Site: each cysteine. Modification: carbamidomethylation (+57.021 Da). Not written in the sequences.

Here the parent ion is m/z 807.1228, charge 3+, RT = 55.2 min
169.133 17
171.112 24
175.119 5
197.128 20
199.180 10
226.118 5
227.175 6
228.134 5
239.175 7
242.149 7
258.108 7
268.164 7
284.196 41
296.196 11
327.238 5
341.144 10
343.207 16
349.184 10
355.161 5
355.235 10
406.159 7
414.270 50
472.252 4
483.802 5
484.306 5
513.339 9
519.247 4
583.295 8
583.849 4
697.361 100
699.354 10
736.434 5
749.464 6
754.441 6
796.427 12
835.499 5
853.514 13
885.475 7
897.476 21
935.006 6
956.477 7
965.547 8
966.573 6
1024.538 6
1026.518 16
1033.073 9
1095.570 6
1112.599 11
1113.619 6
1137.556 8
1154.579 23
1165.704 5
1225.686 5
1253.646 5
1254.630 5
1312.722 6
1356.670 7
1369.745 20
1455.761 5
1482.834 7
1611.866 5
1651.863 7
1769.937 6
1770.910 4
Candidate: AVLAPVVSAELGSLFSEHVVPGLK (confident, 99%)
Mods: none; Formula: C112H183N27O32; Matched intensity: 37%; Organism: Toxoplasma gondii; Residues the ladder does not order: A1-V2, P5-V6, S8-A9, S16-E17, H18-V19, P21-K24
Annotation:
414.27 → y4+
513.34 → y5+
749.46 → y7+
965.55 → y9+
1112.60 → y10+
1225.69 → y11+
1312.72 → y12+
1369.75 → y13+
1482.83 → y14+
1611.87 → y15+
1769.94 → y17+
885.48 → y17++
935.01 → y18++
1033.07 → y20++
171.11 → b2+
284.20 → b3+
355.24 → b4+
1095.57 → y10-NH3+
327.24 → a4+
268.16 → internal-APV
296.20 → internal-PVV
Likely co-fragmented peptide: ILGAGAASIVIQAVQETVPQEPAR (3+, m/z 806.78): y1+ 175.12, b2+ 227.18, y3+ 343.21, y4+ 472.25, y6+ 697.36, b9+ 754.44, y7+ 796.43, b10+ 853.51, y8+ 897.48, y9+ 1026.52, y10+ 1154.58, y11+ 1253.65

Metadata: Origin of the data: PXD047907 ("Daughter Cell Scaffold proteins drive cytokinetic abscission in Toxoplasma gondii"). Origin (species): Toxoplasma gondii GT1. The sample: material: tachyzoites. The peptides come from proteins digested with trypsin. The spectra were recorded on Q Exactive.